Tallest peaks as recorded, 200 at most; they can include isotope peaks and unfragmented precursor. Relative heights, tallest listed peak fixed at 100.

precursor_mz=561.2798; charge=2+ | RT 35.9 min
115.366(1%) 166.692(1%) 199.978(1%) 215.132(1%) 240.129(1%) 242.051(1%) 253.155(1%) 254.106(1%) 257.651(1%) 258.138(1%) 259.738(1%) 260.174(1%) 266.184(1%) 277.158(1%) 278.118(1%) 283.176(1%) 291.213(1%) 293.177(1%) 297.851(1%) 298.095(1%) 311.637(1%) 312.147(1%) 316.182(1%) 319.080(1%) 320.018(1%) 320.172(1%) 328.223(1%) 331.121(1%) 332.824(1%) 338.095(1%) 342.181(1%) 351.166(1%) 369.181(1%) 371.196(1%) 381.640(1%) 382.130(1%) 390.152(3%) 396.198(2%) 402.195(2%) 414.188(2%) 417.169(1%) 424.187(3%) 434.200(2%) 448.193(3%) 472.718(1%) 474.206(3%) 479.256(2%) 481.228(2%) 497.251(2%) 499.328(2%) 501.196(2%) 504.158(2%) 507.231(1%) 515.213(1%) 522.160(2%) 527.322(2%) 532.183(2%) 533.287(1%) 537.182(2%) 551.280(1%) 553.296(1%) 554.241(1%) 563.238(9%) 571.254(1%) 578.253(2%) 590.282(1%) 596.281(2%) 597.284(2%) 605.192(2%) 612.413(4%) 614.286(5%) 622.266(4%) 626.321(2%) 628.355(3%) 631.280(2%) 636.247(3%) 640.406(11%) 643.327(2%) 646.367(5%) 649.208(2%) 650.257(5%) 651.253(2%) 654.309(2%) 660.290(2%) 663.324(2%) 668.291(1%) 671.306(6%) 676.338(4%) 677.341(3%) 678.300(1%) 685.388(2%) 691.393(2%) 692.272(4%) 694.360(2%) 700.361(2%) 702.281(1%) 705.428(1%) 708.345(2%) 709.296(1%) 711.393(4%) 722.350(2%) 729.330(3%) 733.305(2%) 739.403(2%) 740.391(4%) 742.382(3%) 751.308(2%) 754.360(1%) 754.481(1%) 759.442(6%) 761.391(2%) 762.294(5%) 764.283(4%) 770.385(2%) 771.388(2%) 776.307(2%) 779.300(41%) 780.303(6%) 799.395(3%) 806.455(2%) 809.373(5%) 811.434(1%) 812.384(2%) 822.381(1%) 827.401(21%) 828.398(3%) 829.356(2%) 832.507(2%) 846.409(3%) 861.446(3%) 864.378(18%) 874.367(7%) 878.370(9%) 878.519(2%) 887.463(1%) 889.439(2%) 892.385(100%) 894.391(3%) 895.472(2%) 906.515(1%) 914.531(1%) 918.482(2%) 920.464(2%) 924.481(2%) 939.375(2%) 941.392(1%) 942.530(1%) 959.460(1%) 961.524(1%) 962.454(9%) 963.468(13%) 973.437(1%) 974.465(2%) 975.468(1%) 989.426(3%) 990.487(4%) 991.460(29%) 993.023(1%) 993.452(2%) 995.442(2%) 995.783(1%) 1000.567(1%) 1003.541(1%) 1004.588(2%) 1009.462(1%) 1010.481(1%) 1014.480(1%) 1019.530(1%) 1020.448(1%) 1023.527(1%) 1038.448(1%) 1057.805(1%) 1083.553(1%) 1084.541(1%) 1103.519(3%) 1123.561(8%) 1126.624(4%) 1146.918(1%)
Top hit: FEHSLGVGYL (high, 90%)
Mods: none; Calculated monoisotopic mass: 1120.5553 Da; Precursor error: -9.1 ppm; Share of listed intensity explained: 13%; Cleavages seen: 8 of 9; From protein: Deoxynucleoside triphosphate triphosphohydrolase SAMHD1 (SAMHD1, Q9Y3Z3)
What each peak is:
827.40	b(8)
962.45	a(9)
671.31	b(6)
809.37	b(8)-H2O
614.29	b(5)
990.49	b(9)
828.40	b(8) isotope
799.40	a(8)
742.38	a(7)
770.39	b(7)
414.19	b(3)
596.28	b(5)-H2O
771.39	b(7) isotope
501.20	b(4)
974.47	y(9)
597.28	b(5)-H2O isotope
975.47	y(9) isotope

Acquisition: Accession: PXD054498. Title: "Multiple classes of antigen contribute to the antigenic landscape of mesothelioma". Sample from Homo sapiens. Experimental condition: material: pleural effusion cells; clinical group: epithelioid malignant pleural mesothelioma; extract: HLA class I peptides (W6/32 immunoprecipitation). These are peptides measured without any protease digest. These spectra were measured on Bruker Daltonics timsTOF series.